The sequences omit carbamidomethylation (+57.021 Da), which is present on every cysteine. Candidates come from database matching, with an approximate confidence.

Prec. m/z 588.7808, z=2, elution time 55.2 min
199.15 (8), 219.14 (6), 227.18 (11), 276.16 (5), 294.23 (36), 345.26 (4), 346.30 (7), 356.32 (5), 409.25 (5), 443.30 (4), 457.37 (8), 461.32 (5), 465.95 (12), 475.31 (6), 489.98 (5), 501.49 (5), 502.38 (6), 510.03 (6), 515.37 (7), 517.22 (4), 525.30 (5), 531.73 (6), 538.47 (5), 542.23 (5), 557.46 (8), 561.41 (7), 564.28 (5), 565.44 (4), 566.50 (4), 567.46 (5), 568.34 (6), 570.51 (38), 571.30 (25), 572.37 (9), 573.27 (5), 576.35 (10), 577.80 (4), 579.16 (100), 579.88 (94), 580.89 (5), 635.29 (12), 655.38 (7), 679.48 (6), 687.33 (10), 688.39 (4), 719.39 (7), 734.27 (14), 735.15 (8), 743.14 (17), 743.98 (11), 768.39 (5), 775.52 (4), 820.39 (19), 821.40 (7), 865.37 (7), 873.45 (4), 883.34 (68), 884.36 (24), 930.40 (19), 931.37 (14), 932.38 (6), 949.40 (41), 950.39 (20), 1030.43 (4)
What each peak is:
mz,ion
219.14,a2
276.16,y2-H2O
294.23,y2
409.25,y3
465.95,y7 2+
579.88,parent-H2O 2+
635.29,b5-H2O
687.33,y5
688.39,y5 M+1
768.39,b6
865.37,b7-H2O
883.34,b7
884.36,b7 M+1
930.40,y7
931.37,y7 M+1
1030.43,b8
Hits: {"FVDKYDDFK": 0.95}
Modified residues: none; Elemental formula: C56H77N11O17; Theoretical neutral mass: 1175.5499 Da; Error: -2.4 ppm; Cleavages seen: 5 of 8; Measured neutral mass: 1175.547 Da; Residues the ladder does not order: F1-V2, D3-K4, Y5-D6

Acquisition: This sample is of Magallana gigas origin. Conditions of this sample: material: gill mitochondria; extract: phosphoprotein-enriched mitochondrial proteins. Digest: trypsin. The data were collected using CID fragmentation. MS2 resolution: low (0.5 m/z tolerance).